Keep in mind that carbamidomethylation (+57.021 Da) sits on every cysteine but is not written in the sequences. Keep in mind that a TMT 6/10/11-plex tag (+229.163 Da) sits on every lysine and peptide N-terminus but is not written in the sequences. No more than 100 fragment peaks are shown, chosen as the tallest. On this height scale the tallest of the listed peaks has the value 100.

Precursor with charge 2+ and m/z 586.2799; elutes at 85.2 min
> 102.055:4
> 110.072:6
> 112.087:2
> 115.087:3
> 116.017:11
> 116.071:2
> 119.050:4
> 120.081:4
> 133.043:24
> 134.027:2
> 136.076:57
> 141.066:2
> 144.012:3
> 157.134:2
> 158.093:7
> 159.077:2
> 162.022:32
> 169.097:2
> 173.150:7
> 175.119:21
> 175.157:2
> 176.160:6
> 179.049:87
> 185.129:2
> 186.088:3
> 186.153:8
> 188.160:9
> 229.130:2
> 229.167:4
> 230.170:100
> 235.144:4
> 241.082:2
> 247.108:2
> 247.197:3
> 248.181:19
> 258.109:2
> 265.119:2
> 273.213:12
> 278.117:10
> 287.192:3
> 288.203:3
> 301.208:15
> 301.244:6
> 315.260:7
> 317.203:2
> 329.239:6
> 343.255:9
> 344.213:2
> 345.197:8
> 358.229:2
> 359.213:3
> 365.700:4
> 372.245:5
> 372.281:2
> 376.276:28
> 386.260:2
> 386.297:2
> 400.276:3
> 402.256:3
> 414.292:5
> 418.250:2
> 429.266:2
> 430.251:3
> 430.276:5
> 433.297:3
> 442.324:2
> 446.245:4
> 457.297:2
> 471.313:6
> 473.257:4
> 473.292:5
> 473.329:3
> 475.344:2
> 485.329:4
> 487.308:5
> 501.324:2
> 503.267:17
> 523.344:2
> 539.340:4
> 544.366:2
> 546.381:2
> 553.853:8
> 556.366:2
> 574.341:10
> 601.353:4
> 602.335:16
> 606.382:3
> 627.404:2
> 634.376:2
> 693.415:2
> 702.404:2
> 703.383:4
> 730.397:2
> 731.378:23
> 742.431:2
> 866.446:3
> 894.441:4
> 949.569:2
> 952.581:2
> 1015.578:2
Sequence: DTGVEYVC (99%)
Formula: C47[13C]4H79N10[15N]O18S | Precursor error: +1.9 ppm | Intensity explained: 49% | Bond coverage: 7 of 7 | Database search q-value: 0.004 | Source protein: Glyceraldehyde 3-phosphate dehydrogenase NAD(P) binding domain-containing protein (EMIHUDRAFT_421124, R1F431) | Location: 110-117 | Protein's organism: Emiliania huxleyi | Neutral mass: 1170.545 Da | Specificity: one end was not made by the enzyme | Order taken from the database: none
Ion assignments: {"230.170": "tag ion", "179.049": "y1", "136.076": "Imm-Y", "133.043": "Imm-C(cam)", "731.378": "b5", "503.267": "b3", "602.335": "b4", "574.341": "a4", "278.117": "y2", "345.197": "b1", "446.245": "b2", "703.383": "a5", "894.441": "b6", "102.055": "Imm-E", "866.446": "a6", "317.203": "a1", "418.250": "a2"}

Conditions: The sample was prepared from Emiliania huxleyi. Proteins were subjected to digestion with trypsin. MS/MS on Q Exactive HF, fragmentation by HCD.